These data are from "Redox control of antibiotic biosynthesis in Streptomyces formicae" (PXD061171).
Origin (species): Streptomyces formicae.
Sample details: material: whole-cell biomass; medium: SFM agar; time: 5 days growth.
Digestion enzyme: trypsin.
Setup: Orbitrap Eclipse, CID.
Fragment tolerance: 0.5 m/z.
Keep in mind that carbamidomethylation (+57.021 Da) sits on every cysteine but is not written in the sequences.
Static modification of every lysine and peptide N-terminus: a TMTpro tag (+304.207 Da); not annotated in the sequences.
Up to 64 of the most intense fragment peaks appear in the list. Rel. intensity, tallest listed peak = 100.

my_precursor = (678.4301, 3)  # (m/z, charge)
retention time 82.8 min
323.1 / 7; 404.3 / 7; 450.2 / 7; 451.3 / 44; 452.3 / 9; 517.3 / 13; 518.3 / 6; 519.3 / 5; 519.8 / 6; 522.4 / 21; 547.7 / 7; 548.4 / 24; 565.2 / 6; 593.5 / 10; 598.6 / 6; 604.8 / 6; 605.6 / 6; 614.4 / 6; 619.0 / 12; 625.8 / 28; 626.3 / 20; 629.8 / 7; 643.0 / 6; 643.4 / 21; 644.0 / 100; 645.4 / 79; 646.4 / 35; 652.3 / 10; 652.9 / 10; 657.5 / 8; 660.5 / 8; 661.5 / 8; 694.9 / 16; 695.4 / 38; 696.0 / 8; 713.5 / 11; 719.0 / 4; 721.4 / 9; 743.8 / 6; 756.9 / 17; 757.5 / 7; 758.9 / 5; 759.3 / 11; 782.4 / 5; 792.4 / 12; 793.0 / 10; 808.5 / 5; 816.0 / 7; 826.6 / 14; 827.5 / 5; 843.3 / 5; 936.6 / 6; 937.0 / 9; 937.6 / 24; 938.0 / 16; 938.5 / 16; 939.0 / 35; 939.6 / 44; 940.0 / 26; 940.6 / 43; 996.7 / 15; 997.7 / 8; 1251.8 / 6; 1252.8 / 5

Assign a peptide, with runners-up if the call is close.
VLPVLLGPTGHPPK (0.99)

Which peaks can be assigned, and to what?
645.4: y3+, 939.6: b6+, 451.3: y1+, 695.4: b11++, 646.4: y3+ isotope, 548.4: y2+, 626.3: b10++, 996.7: b7+, 826.6: b5+, 517.3: b2+, 792.4: b13++, 759.3: y12++, 713.5: b4+, 452.3: y1+ isotope, 997.7: b7+ isotope, 404.3: b1+, 604.8: y9++, 1251.8: b10+, 614.4: b3+, 808.5: b5-H2O+, 1252.8: b10+ isotope, 827.5: b5+ isotope, 782.4: y4+

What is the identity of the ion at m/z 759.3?
m/z 759.3 is labelled y12++, which refers to the last 12 residues (PVLLGPTGHPPK), charge 2+.

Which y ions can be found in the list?
y1, y2, y3, y4, y9 and y12.